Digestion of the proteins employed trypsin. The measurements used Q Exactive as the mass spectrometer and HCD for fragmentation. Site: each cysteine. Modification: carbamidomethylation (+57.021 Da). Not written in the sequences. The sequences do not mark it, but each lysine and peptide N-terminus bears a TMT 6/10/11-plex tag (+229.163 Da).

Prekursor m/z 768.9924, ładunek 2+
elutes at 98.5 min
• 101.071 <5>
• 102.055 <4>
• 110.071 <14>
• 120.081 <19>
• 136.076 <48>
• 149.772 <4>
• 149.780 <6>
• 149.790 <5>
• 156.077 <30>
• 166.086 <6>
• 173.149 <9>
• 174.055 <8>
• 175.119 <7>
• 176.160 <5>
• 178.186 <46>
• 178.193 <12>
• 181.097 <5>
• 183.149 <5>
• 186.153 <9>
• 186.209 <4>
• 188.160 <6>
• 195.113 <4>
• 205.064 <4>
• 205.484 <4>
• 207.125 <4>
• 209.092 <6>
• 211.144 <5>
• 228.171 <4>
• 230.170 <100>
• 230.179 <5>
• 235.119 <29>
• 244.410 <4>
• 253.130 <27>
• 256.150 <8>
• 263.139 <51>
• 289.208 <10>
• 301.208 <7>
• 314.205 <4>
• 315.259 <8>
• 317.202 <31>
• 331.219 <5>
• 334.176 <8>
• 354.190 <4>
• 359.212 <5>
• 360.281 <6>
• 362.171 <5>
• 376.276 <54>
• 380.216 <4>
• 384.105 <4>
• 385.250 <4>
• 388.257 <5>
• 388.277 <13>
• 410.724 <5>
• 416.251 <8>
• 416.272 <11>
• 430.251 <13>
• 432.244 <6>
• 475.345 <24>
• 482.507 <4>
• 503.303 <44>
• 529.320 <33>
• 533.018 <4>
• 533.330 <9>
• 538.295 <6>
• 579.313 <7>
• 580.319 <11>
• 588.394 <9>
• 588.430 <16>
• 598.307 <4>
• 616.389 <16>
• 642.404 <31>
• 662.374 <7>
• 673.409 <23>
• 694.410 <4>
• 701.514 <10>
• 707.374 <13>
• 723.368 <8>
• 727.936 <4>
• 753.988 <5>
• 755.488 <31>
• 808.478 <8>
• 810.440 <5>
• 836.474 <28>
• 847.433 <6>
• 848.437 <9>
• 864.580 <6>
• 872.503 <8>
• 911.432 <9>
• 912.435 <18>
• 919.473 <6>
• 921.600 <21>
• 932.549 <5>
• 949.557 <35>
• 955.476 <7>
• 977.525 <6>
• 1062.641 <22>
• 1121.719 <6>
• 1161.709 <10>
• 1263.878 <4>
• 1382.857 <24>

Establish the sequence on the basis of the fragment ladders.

With m/z 768.9924 and charge 2+, the precursor has a neutral mass of 1535.970 Da.

The y ions, taken from the C-terminus, build up from water plus a proton (19.018):
y1 376.276: +357.258 = K(+229.16)
y2 475.345: +99.069 = V
y3 588.430: +113.085 = L/I
y4 701.514: +113.084 = L/I
y5 864.580: +163.066 = Y
y6 921.600: +57.020 = G
y8 1121.719: +200.119 = a gap that may be L/I + S, or T + V (this step gives no order)
Step from the final y ion to the whole peptide (MH+): 415.26 = a gap that may be W, or S + V, after taking off the terminal +229.16 (this step gives no order)

From a start of one proton (1.007), the b ions read from the N-terminal end:
b1 317.202: +316.195 = S with the terminal +229.16
b2 416.272: +99.070 = V
b3 503.303: +87.031 = S
b4 616.389: +113.086 = L/I
b5 673.409: +57.020 = G
b6 836.474: +163.065 = Y
b7 949.557: +113.083 = L/I
b8 1062.641: +113.084 = L/I
b9 1161.709: +99.068 = V
MH+ - H2O - last b ion: 357.26 = K(+229.16)

It matches SVSIGYLLVK, which is 1535.969 Da by calculation. The steps do not tell L from I, so the letters chosen there are not shown by the ladders.

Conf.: 0.99
Labelled peaks: 230.170 -> tag ion, 376.276 -> y1, 136.076 -> imm. Y, 503.303 -> b3, 949.557 -> b7, 317.202 -> b1, 836.474 -> b6, 475.345 -> y2, 673.409 -> b5, 1062.641 -> b8, 921.600 -> y6, 588.430 -> y3, 616.389 -> b4, 388.277 -> a2, 416.272 -> b2, 701.514 -> y4, 289.208 -> a1, 1161.709 -> b9, 588.394 -> a4, 334.176 -> int(IGY), 808.478 -> a6, 864.580 -> y5, 1121.719 -> y8